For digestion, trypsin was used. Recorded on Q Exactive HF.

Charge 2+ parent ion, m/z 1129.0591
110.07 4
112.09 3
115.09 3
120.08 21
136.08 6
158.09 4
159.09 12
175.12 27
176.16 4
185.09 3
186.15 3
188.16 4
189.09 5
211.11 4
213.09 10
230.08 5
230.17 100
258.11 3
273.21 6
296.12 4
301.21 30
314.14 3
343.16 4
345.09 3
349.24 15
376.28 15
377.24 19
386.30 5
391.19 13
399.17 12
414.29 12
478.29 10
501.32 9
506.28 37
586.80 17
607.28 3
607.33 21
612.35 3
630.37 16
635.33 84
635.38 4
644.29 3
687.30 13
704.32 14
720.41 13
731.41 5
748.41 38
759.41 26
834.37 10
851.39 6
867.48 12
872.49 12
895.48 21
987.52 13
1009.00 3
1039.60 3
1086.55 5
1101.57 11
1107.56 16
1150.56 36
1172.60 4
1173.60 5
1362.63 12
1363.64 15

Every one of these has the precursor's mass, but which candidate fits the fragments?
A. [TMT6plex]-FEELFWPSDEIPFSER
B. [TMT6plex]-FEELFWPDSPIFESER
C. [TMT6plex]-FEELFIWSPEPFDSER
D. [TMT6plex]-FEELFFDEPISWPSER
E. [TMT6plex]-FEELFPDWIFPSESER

Result: E, [TMT6plex]-FEELFPDWIFPSESER. Matched b and y ions by option: 8 for A, 8 for B, 8 for C, 8 for D and 12 for E.

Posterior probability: 99%
Peak labels: {"112.09": "imm R-NH3", "120.08": "imm F", "158.09": "y1-NH3", "159.09": "imm W", "175.12": "y1", "185.09": "internal PS", "213.09": "internal PD", "230.17": "whole tag", "296.12": "internal PSE-H2O", "314.14": "internal PSE", "349.24": "a1", "377.24": "b1", "391.19": "y3", "399.17": "internal PDW", "478.29": "a2", "506.28": "b2", "607.33": "a3", "635.33": "b3", "687.30": "y6-NH3", "704.32": "y6", "720.41": "a4", "748.41": "b4", "834.37": "y7-NH3", "851.39": "y7", "867.48": "a5", "895.48": "b5", "1107.56": "b7", "1150.56": "y9", "1362.63": "y11", "1363.64": "y11 M+1"}